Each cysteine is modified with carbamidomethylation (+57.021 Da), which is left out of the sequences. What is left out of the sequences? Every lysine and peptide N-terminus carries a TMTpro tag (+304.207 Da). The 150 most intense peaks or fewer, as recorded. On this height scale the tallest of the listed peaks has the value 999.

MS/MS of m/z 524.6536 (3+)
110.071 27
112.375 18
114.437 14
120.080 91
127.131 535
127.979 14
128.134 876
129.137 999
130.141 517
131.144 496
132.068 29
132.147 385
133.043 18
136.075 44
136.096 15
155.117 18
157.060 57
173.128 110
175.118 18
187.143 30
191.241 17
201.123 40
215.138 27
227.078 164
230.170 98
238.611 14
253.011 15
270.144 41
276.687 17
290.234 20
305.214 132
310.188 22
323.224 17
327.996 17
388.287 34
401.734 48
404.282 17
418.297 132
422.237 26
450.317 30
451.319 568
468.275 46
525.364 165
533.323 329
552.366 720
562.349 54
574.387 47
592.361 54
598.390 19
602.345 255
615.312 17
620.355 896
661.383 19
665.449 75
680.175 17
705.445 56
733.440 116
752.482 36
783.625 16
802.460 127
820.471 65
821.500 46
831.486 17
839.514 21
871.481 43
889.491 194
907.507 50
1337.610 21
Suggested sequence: IDSISSLTK, confident
Modified residues: only the fixed ones
Molecular formula: C57[13C]14H124N12[15N]4O22
Matched intensity: 85%
Taxon: Rattus norvegicus
Neutral mass: 1570.939 Da
Order taken from the database: none
Marked peaks:
  129.137 tag reporter
  620.355 b3
  128.134 tag reporter
  552.366 y2
  451.319 y1
  127.131 tag reporter
  130.141 tag reporter
  131.144 tag reporter
  132.147 tag reporter
  533.323 b2
  602.345 b3-H2O
  889.491 b6-H2O
  418.297 b1
  305.214 cleaved tag
  802.460 b5-H2O
  733.440 b4
  173.128 SI-CO internal
  665.449 y3
  820.471 b5
  705.445 a4
  592.361 a3
  907.507 b6
  821.500 y5-H2O
  201.123 SI internal
  752.482 y4
  187.143 LT-CO internal
  215.138 LT internal
  839.514 y5
  276.687 y2(2+)

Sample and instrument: The biological source of the sample is Rattus norvegicus. Photo-proximity labeling with antibody-conjugated flavin photocatalysts was used in live primary rat neurons to biotinylate and recover proteins near the GluA1 subunit of AMPA receptors. Enriched proteins were quantified by TMT multiplexed proteomics to find interactors, leading to a calcium sensor involved in homeostatic plasticity. Experimental condition: material: primary neurons. Protein cleavage by trypsin. Instrument: Orbitrap Exploris 480. Fragment m/z values are singly charged equivalents where a charge could be assigned, and as recorded otherwise.